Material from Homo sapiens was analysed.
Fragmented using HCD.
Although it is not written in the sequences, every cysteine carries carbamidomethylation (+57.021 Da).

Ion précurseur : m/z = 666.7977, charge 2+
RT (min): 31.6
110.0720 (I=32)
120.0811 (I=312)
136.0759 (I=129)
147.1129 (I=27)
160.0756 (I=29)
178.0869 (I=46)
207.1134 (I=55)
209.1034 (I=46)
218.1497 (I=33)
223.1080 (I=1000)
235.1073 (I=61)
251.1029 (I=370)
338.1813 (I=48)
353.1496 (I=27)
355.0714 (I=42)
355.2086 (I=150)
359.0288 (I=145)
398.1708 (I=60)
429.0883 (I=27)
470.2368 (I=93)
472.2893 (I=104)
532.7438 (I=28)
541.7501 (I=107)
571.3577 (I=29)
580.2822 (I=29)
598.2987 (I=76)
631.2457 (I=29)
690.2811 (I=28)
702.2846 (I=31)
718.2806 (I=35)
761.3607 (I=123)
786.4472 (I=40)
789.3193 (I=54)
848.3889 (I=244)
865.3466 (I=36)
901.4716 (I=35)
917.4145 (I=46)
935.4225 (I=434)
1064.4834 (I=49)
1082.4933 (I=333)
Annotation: 147.1129 [y1 +K] | 218.1497 [y2 +A] | 355.2086 [y3 +H] | 470.2368 [y4 +D] | 598.2987 [y5 +Q] | 761.3607 [y6 +Y] | 848.3889 [y7 +S] | 935.4225 [y8 +S] | 1082.4933 [y9 +F] | 541.7501 [y9(2+)] | 251.1029 [b2 +SY] | 398.1708 [b3 +F] | 338.1813 [y3-NH3] | 580.2822 [y5-H2O] | 917.4145 [y8-H2O] | 1064.4834 [y9-H2O] | 532.7438 [y9-H2O(2+)] | 223.1080 [a2] | 207.1134 [internal FS-CO] | 209.1034 [internal HA] | 235.1073 [internal FS] | 110.0720 [imm(H)] | 120.0811 [imm(F)] | 136.0759 [imm(Y)]
Likeliest peptide: SYFSSYQDHAK
P(correct): 99%
Elemental formula: C60H81N15O20; Precursor mass error: +2.0 ppm; Bonds covered: 9 of 10; Order not fixed by the main ion series: S1-Y2